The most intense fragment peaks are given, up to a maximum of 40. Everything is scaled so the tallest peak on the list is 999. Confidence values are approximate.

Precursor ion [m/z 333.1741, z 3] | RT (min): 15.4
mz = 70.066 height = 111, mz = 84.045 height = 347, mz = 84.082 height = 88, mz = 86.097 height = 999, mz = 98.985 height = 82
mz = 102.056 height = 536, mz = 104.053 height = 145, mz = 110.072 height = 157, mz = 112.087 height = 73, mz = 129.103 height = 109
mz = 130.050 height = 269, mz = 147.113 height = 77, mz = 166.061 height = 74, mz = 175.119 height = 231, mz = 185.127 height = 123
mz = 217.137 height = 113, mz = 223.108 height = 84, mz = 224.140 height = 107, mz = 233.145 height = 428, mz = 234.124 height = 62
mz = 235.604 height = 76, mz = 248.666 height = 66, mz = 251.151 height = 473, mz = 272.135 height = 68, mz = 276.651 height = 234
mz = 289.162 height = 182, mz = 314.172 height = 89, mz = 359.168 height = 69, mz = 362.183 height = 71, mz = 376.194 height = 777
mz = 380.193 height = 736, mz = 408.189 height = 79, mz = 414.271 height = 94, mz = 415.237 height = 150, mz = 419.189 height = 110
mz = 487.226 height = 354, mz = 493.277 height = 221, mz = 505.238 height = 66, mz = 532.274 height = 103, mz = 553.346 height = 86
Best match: LHELESNR
Reliability: 0.99
Modified residues: none
Precursor error: +1.6 ppm
Matched intensity: 64%
Cleavages seen: 6 of 7
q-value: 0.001
Observed mass: 996.500 Da
Residues the ladder does not order: L1-H2
Peak labels: 86.097 = immonium L/I, 376.194 = y3, 380.193 = b3, 102.056 = immonium E, 251.151 = b2, 487.226 = y4-H2O, 84.045 = immonium E-H2O, 175.119 = y1, 493.277 = b4, 289.162 = y2, 110.072 = immonium H, 112.087 = immonium R-NH3, 362.183 = b3-H2O, 359.168 = y3-NH3, 272.135 = y2-NH3, 505.238 = y4

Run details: The material is from Drosophila melanogaster. Experimental condition: strain: S2R+; material: cells; silac mix: Hakai knockdown (heavy) vs lacZ control knockdown (light), forward. Proteins were proteolysed with trypsin. Recorded with HCD fragmentation (instrument: Q Exactive Plus).